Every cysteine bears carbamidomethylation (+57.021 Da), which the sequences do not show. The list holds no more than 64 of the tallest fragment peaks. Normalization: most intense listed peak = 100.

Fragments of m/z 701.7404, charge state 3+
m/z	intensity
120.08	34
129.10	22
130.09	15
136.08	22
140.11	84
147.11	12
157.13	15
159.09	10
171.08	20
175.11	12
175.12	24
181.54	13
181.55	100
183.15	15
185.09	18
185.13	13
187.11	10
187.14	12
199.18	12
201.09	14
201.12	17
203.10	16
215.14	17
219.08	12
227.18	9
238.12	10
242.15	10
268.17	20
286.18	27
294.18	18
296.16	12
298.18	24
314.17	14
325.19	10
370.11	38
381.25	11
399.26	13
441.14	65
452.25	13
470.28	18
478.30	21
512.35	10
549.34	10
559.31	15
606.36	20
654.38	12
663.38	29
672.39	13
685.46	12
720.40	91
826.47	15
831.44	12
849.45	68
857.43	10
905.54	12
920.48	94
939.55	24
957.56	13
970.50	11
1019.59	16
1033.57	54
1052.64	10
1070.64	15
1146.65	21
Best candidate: TTLTAAITK[Propionyl]ILAEGGGAK[Propionyl]FK (probable, 90%)
Modified residues: propionylation on K9 and propionylation on K18
Elemental formula: C96H163N23O29
Theoretical neutral mass: 2102.1987 Da
Precursor mass error: +0.3 ppm
Matched intensity: 62%
Bonds covered: 14 of 19
Source protein: Elongation factor Tu, mitochondrial (TUFM, P49411)
Species: Homo sapiens
Precursor neutral mass: 2102.199 Da
Fragment assignments: y9 = 920.48 | y7 = 720.40 | y8 = 849.45 | y10 = 1033.57 | F immonium = 120.08 | y6 = 663.38 | internal TK[Propionyl] = 286.18 | b9-H2O = 939.55 | b3-H2O = 298.18 | y1-H2O = 129.10 | y11 = 1146.65 | y3 = 478.30 | y5 = 606.36 | internal TK[Propionyl]-H2O = 268.17 | b9-H2O++ = 470.28 | b2-H2O = 185.09 | y2 = 294.18 | internal TL = 215.14 | b2 = 203.10 | internal AI-CO = 157.13 | y1-NH3 = 130.09 | b6 = 559.31 | b10 = 1070.64 | internal AE = 201.09 | internal LAE = 314.17 | b9 = 957.56 | b7 = 672.39 | internal ITK[Propionyl] = 399.26 | internal AI = 185.13 | a2 = 175.11 | internal TL-CO = 187.14 | internal LAE-H2O = 296.16 | b7-H2O = 654.38 | internal IL-CO = 199.18 | y8-H2O = 831.44 | y1 = 147.11 | internal ITK[Propionyl]-H2O = 381.25 | internal ITK[Propionyl]I = 512.35 | y4 = 549.34 | b10-H2O = 1052.64 | internal IL = 227.18

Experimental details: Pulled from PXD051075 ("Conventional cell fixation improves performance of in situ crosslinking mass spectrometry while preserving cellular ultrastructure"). The study covers Escherichia coli and Homo sapiens. The sample: strain: A549; material: cells; treatment: no fixation; dose: 1 mM labeling reagent; time: 30 min labeling; medium: Ham's F-12K with 10% FBS. For digestion, trypsin was used. For these measurements the instrument was Orbitrap Eclipse and fragmentation was done by HCD.